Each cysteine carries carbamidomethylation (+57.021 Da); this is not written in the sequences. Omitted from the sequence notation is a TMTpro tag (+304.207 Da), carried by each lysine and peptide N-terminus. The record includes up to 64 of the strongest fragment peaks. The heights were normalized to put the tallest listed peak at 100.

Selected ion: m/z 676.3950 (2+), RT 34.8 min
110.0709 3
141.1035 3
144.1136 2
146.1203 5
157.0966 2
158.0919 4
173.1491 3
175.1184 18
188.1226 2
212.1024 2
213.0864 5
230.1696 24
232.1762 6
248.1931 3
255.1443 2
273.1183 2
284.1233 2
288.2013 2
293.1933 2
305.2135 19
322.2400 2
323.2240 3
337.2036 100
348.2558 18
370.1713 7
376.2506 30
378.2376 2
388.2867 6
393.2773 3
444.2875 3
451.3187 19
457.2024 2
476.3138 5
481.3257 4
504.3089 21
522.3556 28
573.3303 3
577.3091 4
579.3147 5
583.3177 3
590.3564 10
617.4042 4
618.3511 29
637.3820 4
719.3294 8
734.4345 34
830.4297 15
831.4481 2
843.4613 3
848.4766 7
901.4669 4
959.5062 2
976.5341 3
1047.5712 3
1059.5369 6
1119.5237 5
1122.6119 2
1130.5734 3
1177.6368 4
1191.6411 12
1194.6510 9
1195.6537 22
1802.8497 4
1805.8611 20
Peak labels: y(1) +K (451.32); y(2) +A (522.36); y(3) +D (637.38); y(4) +P (734.43); y(5) +N (848.48); y(6) +Q (976.53); b(1) +A (376.25); b(2) +Q (504.31); b(3) +N (618.35); b(5) +PD (830.43); b(6) +A (901.47); y(5)-NH3 (831.45); y(6)-NH3 (959.51); a(1) (348.26); a(2) (476.31); a(3) (590.36); internal PDA (284.12); cleaved tag (305.21)
Best match: AQNPDAK
Assignment confidence: very strong, 99%
Lower-ranked matches: -
Modifications: only the fixed ones
Monoisotopic mass: 1350.7753 Da
Precursor mass error: +0.1 ppm
Matched intensity: 42%
Bond coverage: 6 of 6
Species: Mus musculus
Observed mass: 1350.775 Da
Order not shown by the fragments: none

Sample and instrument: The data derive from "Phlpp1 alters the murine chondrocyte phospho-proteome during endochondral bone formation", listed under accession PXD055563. Derived from Mus musculus. The sample: material: chondrocytes; extract: total protein (unenriched); fraction: 12. The digest was prepared with trypsin. Which instrument? Orbitrap Fusion Lumos.